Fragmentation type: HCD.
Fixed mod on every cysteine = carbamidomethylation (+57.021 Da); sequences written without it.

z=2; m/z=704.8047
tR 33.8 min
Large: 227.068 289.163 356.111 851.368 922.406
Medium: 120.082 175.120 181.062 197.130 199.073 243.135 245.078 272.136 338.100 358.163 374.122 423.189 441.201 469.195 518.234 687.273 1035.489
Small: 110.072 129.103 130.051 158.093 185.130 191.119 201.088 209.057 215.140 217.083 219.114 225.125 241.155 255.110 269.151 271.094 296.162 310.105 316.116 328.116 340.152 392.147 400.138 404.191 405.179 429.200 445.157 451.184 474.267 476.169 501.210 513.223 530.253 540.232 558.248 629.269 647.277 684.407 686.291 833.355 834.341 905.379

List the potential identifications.
EDELAFGENDNR (99%)

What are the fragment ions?
ion	m/z
imm. F	120.082
y1-NH3	158.093
y1	175.120
internal LA	185.130
internal AF-CO	191.119
internal EL-CO	215.140
a2	217.083
internal AF	219.114
internal EL-H2O	225.125
b2-H2O	227.068
internal EL	243.135
b2	245.078
y2-NH3	272.136
y2	289.163
internal DEL-H2O	340.152
b3-H2O	356.111
internal DEL	358.163
b3	374.122
y3	404.191
internal AFGE	405.179
internal DELA	429.200
b4-H2O	469.195
y4-NH3	501.210
y4	518.234
b5-H2O	540.232
b5	558.248
y5-H2O	629.269
y5	647.277
y6-H2O	686.291
y6-NH3	687.273
y7-H2O	833.355
y7-NH3	834.341
y7	851.368
y8-NH3	905.379
y8	922.406
y9	1035.489

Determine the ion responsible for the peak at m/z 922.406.
The annotation at m/z 922.406 is y8, which stands for the last 8 residues (AFGENDNR), charge 1+.

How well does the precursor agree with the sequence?
The calculated value is m/z 704.8024, and the resulting error is +3.3 ppm.

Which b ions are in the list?
b2, b3 and b5.